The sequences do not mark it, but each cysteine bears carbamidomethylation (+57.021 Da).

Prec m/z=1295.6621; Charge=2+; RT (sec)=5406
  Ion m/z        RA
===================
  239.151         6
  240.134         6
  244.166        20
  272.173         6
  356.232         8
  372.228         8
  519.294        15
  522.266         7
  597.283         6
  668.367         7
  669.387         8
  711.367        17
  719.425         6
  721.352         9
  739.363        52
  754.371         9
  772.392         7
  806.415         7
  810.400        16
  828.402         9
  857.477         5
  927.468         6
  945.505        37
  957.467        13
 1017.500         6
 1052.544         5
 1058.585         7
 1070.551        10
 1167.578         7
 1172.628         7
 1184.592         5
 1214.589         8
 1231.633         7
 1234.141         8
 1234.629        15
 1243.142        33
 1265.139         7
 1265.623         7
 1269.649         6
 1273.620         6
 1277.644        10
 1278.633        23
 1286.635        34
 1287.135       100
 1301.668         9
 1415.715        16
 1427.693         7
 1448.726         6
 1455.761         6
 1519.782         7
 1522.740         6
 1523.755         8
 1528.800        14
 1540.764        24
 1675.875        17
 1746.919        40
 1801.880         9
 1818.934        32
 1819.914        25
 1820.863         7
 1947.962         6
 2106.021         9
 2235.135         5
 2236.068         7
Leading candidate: unidentified

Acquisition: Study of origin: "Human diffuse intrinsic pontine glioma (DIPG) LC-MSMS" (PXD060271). Source organism: Homo sapiens. Proteolysis was carried out with trypsin. How were the spectra acquired? On Q Exactive HF, using HCD.